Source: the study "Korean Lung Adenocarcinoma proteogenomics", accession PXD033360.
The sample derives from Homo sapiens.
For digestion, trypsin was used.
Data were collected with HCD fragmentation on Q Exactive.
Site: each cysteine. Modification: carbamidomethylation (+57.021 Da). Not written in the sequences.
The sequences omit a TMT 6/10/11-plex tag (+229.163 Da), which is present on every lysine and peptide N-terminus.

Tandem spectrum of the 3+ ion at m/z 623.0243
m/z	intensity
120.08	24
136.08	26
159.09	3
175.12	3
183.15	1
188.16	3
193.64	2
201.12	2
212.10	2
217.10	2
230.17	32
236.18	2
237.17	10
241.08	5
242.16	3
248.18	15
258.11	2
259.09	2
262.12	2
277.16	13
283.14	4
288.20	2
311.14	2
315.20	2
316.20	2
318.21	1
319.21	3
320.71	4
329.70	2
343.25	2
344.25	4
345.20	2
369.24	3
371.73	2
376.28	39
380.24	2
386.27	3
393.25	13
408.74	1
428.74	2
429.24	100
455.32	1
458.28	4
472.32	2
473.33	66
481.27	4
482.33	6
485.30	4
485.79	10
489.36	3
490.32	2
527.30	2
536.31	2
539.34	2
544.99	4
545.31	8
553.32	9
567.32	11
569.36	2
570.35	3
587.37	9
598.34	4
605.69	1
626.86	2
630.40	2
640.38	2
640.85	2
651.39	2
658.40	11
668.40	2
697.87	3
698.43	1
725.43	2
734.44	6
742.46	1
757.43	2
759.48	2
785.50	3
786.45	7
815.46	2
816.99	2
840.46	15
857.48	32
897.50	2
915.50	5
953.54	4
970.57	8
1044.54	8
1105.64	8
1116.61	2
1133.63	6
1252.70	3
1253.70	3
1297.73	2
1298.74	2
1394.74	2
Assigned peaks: 429.24 -> b5²⁺, 473.33 -> y2, 376.28 -> y1, 857.48 -> b5, 230.17 -> intact tag, 136.08 -> immonium Y, 120.08 -> immonium F, 840.46 -> b5-NH3, 567.32 -> b7²⁺, 485.79 -> b6²⁺, 237.17 -> y2²⁺, 587.37 -> y3, 1105.64 -> a7, 970.57 -> b6, 734.44 -> y4, 1133.63 -> b7, 482.33 -> b2-NH3, 283.14 -> int YF-CO, 953.54 -> b6-NH3, 386.27 -> b1, 697.87 -> b9²⁺, 159.09 -> immonium W, 570.35 -> y3-NH3, 262.12 -> int FN, 193.64 -> b1²⁺, 569.36 -> y3-H2O, 897.50 -> y5, 1394.74 -> b9, 668.40 -> b3-NH3, 725.43 -> b4-NH3, 371.73 -> b4²⁺, 311.14 -> int YF, 1116.61 -> b7-NH3, 640.85 -> b8²⁺, 212.10 -> int NP, 455.32 -> y2-H2O, 742.46 -> b4
ID: RLWGDIYFNPK 99%
Modifications: only the fixed ones
Elemental formula: C84[13C]8H137N19[15N]2O20
Calculated mass: 1866.0558 Da
Precursor mass error: -2.5 ppm
Matched intensity: 69%
Cleavages seen: 8 of 10
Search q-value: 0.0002
Source protein: 116 kDa U5 small nuclear ribonucleoprotein component (EFTUD2, Q15029)